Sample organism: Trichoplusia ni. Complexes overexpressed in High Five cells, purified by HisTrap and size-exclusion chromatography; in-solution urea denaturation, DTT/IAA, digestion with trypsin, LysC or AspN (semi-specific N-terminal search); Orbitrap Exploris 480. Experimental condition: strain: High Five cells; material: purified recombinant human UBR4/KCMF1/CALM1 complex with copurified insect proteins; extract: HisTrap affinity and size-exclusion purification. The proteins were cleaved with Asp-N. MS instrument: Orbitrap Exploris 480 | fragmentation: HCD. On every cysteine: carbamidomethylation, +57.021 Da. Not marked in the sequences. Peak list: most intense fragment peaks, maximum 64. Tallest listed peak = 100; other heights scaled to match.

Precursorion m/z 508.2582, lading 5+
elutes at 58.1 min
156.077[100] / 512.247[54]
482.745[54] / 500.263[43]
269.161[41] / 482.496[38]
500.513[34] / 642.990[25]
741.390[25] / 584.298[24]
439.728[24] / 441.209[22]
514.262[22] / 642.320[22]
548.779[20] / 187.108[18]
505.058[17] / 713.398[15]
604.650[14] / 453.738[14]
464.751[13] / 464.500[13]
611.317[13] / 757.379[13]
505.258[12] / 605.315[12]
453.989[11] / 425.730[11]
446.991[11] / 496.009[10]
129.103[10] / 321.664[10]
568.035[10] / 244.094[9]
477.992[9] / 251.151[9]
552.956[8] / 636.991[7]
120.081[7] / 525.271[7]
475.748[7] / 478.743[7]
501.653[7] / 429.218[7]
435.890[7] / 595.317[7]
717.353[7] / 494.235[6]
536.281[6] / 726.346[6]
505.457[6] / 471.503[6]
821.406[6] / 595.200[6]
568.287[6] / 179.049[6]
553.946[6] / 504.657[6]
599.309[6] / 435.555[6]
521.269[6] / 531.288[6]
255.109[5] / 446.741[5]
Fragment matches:
y1 +H: 156.077
y2 +L: 269.161
y4 +GD: 441.209
y5 +A: 512.247
y6 +V: 611.317
y7 +D: 726.346
y15(3+): 553.946
b4: 514.262
b5 +Q: 642.320
b5(2+): 321.664
b6 +V: 741.390
b7(2+) +H: 439.728
b9(2+) +FA: 548.779
b10(2+) +A: 584.298
b11(3+) +H: 435.555
b12(2+) +E: 717.353
b13(3+) +K: 521.269
b15(3+) +LH: 604.650
b16(3+) +D: 642.990
y2-H2O: 251.151
y5-H2O: 494.235
y15-H2O(2+): 821.406
b2-NH3: 255.109
a6: 713.398
parent-H2O(5+): 504.657
internal AGD: 244.094
immonium F: 120.081
b11(3+) M+1: 435.890
Sequence: DRIEQVHFAAHEKLHDVAGDLH
Assignment confidence: very strong
PTMs: none; Elemental formula: C111H169N35O34; Calculated mass: 2536.2571 Da; Error: -1.0 ppm; Share of listed intensity explained: 53%; Bond coverage: 15 of 21